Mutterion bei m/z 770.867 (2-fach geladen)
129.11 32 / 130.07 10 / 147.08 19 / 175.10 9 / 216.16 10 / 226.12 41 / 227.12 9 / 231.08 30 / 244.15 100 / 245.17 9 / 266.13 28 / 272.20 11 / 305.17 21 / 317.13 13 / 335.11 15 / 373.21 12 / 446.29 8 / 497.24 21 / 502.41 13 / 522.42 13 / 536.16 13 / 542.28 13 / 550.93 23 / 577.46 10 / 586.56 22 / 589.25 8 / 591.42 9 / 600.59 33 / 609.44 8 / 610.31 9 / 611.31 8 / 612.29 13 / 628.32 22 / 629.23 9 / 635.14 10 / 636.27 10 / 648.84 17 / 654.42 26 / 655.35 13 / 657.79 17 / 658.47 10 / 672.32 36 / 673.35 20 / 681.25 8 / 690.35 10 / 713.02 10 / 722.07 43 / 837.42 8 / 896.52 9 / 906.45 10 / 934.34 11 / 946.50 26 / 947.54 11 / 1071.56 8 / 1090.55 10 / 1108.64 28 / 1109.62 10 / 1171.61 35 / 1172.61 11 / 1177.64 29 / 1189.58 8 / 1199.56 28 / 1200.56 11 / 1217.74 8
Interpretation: KHS(ph)PDRQDGPVPK
Estimated probability: 99%
Modifications: phosphorylation on S3; Backbone bonds with an ion: 7 of 12; Species: Mus musculus; Order not shown by the fragments: K1-H2, P4-D5, R6-Q7, G9-V11
Assignments:
* 244.15 = y2+
* 722.07 = precursor-H3PO4++
* 226.12 = y2-H2O+
* 600.59 = b11-H3PO4++
* 129.11 = y1-H2O+
* 1177.64 = y11-H3PO4+
* 1199.56 = b11-H3PO4+
* 266.13 = b2+
* 1108.64 = y10+
* 946.50 = b8-H3PO4+
* 550.93 = b10-H3PO4++
* 497.24 = y5+
* 147.08 = y1+
* 648.84 = b12-H3PO4++
* 335.11 = b3-H3PO4+
* 612.29 = y6+
* 502.41 = b9-H3PO4++
* 947.54 = b8-H3PO4+ M+1
* 1200.56 = b11-H3PO4+ M+1
* 1090.55 = y10-H2O+
* 1109.62 = y10+ M+1
* 896.52 = y8+

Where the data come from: Sample: Mus musculus. The instrument in this experiment was Orbitrap Fusion Lumos. Expect fragment mass errors of up to 0.5 m/z.